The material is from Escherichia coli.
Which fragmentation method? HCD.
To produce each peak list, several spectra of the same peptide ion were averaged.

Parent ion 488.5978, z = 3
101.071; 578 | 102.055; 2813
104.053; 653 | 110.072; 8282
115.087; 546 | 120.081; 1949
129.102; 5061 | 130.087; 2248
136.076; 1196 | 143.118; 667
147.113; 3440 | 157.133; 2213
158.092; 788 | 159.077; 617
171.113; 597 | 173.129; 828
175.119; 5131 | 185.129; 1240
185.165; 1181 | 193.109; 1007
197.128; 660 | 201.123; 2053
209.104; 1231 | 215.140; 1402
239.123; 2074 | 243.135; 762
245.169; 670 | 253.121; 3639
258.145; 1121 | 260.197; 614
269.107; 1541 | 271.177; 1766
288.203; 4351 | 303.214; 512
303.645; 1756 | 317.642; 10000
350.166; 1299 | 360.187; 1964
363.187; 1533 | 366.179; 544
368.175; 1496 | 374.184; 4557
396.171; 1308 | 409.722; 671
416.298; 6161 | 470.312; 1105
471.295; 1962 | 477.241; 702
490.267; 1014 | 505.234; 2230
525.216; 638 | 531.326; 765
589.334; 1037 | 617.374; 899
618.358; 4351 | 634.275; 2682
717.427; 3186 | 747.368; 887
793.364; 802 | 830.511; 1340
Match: HMVHELVSN(deam)LRK (very high)
Modifications: deamidation on N9
Share of listed intensity explained: 61%
Bond coverage: 10 of 11
Species: Escherichia coli
Peak annotations:
immonium E 102.06
immonium M 104.05
immonium H 110.07
y1-H2O 129.10
y1-NH3 130.09
y1 147.11
int(EL-CO) 215.14
int(EL) 243.14
b4 2+ 253.12
b2 269.11
y2 303.21
b5 2+ 317.64
b3-H2O 350.17
int(VHE) 366.18
b3 368.18
b6 2+ 374.18
y3 416.30
a4 477.24
b4 505.23
y4 531.33
y10-H2O 2+ 589.33
y5 618.36
b5 634.28
y6 717.43
b6 747.37
y7 830.51